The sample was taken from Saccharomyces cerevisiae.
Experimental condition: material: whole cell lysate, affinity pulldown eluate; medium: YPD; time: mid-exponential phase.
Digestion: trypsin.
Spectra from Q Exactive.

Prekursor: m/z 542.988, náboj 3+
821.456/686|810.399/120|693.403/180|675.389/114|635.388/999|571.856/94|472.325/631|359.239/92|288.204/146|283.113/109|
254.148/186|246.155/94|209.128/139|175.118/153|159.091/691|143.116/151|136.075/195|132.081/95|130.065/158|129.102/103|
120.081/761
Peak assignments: 175.118 -> y1; 246.155 -> y2; 359.239 -> y3; 472.325 -> y4; 635.388 -> y5; 693.403 -> b7; 675.389 -> b7-H2O; 136.075 -> immonium Y; 159.091 -> immonium W
Peptide call: GKHSIGLIWYLLAR (prob. 99%)
Mods: none
Matched intensity: 53%
Order taken from the database: G1-L7, I8-W9